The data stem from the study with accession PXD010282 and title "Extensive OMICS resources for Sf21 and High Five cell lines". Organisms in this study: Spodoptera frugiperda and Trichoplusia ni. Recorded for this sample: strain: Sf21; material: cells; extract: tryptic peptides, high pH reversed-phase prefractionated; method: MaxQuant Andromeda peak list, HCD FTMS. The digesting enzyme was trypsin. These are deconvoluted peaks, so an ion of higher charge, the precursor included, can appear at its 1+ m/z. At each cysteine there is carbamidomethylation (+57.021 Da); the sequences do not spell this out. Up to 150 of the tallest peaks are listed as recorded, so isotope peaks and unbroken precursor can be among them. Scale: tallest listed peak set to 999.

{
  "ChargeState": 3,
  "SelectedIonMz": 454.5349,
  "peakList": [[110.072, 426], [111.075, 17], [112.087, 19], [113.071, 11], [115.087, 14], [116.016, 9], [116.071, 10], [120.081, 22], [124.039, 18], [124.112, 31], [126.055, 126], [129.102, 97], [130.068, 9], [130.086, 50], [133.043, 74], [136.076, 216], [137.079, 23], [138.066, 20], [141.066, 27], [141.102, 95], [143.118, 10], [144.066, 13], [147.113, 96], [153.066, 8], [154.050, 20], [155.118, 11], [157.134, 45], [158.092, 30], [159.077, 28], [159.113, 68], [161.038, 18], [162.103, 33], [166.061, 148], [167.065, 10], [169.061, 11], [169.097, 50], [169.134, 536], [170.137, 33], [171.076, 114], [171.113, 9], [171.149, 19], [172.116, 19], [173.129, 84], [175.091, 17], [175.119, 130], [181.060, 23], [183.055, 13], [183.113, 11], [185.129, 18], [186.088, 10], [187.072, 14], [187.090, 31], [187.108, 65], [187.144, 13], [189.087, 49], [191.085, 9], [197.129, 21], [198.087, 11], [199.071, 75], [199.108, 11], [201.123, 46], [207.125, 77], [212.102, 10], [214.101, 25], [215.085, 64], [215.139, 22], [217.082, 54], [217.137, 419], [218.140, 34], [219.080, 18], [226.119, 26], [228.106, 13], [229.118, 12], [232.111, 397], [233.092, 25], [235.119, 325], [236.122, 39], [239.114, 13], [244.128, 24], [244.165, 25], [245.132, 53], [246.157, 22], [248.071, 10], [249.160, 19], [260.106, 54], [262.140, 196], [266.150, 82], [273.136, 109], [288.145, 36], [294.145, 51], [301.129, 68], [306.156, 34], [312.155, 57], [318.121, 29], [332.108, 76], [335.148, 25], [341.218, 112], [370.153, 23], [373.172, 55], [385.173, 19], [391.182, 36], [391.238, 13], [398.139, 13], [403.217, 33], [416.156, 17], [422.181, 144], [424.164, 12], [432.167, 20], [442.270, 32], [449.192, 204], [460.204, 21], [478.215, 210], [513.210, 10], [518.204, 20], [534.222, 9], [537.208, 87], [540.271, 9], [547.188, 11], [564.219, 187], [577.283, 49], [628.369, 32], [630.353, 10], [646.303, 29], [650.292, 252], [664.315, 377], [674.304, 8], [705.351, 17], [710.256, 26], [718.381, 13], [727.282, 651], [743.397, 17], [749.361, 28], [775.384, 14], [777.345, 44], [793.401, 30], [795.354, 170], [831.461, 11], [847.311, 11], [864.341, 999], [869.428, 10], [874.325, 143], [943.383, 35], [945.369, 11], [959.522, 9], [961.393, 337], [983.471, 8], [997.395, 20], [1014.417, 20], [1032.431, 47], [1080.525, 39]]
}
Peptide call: ESLAPHYDNCR, 0.99
Monoisotopic mass: 1360.5830 Da | Precursor mass error: -0.1 ppm | Intensity explained: 36% | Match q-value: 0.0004 | Precursor neutral mass: 1360.583 Da
Matched peaks: 110.072 = H immonium, 111.075 = H immonium iso1, 112.087 = R-NH3 immonium, 133.043 = C(cam) immonium, 136.076 = Y immonium, 137.079 = Y immonium iso1, 158.092 = y1-NH3, 175.119 = y1, 189.087 = a2, 199.071 = b2-H2O, 217.082 = b2, 306.156 = int. APH, 312.155 = b3-H2O, 318.121 = y2-NH3, 335.148 = y2, 416.156 = int. HYD, 424.164 = y6-NH3++, 432.167 = y3-NH3, 449.192 = y3, 513.210 = int. PHYD, 547.188 = y4-NH3, 564.219 = y4, 710.256 = y5-NH3, 727.282 = y5, 847.311 = y6-NH3, 864.341 = y6, 943.383 = y7-H2O, 961.393 = y7, 1014.417 = y8-H2O, 1032.431 = y8